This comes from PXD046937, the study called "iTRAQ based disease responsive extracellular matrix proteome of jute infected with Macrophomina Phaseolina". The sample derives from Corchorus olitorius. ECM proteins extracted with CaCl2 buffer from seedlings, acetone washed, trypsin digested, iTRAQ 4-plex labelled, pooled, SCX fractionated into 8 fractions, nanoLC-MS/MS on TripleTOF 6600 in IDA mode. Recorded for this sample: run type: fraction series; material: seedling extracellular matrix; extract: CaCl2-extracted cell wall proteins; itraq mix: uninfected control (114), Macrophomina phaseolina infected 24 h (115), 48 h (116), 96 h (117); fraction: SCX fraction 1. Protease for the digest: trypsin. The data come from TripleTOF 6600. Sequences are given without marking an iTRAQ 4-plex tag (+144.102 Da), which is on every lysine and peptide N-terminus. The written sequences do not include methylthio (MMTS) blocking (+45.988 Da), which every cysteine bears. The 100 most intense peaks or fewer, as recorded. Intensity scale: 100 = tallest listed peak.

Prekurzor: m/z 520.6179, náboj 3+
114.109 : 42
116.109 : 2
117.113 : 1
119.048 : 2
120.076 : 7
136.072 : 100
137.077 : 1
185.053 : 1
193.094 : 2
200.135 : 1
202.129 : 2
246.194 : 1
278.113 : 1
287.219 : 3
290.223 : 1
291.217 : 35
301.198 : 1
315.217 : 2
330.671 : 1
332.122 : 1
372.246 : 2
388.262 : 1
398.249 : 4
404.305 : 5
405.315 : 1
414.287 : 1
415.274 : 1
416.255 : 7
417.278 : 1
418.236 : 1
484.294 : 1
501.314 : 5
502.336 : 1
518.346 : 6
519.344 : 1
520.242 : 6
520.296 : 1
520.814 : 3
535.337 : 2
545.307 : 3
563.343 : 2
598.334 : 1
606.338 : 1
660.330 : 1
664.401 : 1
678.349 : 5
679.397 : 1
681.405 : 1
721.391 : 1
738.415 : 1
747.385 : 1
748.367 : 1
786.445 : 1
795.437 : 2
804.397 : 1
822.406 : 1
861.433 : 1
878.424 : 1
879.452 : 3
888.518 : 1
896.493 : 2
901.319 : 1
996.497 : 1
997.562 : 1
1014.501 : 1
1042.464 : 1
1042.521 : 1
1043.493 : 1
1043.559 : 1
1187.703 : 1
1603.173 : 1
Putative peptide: GLTFDSGGYNIK [very high, 99%]
Calculated monoisotopic mass: 1558.8235 Da | Cleavages seen: 10 of 11 | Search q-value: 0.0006 | Observed mass: 1558.832 Da
Peak assignments:
291.217	y1
404.305	y2
518.346	y3
681.405	y4
738.415	y5
795.437	y6
202.129	b1
315.217	b2
416.255	b3
678.349	b5
822.406	b7
501.314	y3-NH3
721.391	y5-NH3
398.249	b3-H2O
545.307	b4-H2O
747.385	b6-H2O
804.397	b7-H2O
861.433	b8-H2O
287.219	a2
388.262	a3
278.113	int(GGY)
136.072	imm Y
114.109	tag reporter
116.109	tag reporter
117.113	tag reporter
137.077	imm Y 13C